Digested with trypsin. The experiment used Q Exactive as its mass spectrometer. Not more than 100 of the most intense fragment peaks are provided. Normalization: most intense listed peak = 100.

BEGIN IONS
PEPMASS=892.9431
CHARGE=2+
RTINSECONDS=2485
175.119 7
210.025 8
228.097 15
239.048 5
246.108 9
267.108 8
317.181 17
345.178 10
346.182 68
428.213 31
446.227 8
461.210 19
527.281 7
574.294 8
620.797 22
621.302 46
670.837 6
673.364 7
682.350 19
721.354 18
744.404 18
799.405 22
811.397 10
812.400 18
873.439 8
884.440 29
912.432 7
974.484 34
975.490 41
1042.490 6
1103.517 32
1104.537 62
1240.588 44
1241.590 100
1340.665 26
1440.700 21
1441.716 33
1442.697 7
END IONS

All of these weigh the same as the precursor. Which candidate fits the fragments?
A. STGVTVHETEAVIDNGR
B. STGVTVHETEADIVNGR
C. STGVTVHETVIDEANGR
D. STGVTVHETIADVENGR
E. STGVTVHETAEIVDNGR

A

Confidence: 99%
Interpreted peaks: 175.119 = y1, 346.182 = y3, 461.210 = y4, 574.294 = y5, 673.364 = y6, 744.404 = y7, 873.439 = y8, 974.484 = y9, 1103.517 = y10, 1240.588 = y11, 620.797 = y11++, 1440.700 = y13, 246.108 = b3, 345.178 = b4, 446.227 = b5, 682.350 = b7, 811.397 = b8, 912.432 = b9, 228.097 = b3-H2O, 428.213 = b5-H2O, 527.281 = b6-H2O, 317.181 = a4, 884.440 = precursor-NH3++, 267.108 = internal HE, 975.490 = y9 isotope, 1441.716 = y13 isotope